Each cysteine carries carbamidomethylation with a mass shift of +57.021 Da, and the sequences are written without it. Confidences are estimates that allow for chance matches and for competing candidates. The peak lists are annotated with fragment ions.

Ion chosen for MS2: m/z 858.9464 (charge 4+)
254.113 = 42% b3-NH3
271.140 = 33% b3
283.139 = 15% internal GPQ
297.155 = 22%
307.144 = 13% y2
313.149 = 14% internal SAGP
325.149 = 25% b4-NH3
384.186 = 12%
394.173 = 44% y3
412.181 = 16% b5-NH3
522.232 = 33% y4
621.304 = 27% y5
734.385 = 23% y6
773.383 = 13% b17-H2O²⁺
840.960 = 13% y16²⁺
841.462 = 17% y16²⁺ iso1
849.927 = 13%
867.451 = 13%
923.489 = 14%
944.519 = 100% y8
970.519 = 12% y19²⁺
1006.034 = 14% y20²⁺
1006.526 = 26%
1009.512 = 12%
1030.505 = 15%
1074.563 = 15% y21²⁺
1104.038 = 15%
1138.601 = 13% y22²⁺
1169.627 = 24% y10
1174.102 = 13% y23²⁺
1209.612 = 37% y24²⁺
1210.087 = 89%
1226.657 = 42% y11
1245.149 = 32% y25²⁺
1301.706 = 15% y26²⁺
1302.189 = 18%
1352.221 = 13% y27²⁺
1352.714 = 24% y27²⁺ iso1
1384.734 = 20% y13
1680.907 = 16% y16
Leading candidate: QAAASATQTIAAAQHAASTPKASAGPQPLLVQSCK picked at isotope +1 - 0.85; something else - 0.15
PTMs: only the fixed ones | Elemental formula: C145H243N45O49S | Monoisotopic mass: 3430.7627 Da | Protein match: Talin-1 (TLN1, Q9Y490) | Residues: 923-957 | Species: Homo sapiens | Neutral mass: 3431.756 Da (M+1 peak)

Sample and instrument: Sample organism: Homo sapiens. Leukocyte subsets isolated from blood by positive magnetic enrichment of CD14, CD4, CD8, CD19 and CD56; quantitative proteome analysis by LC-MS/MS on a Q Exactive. Conditions of this sample: clinical group: rheumatoid arthritis; material: CD14+ monocytes; method: LC-MS/MS Q Exactive. Enzyme used for proteolysis: trypsin. The peptide ions were fragmented by HCD.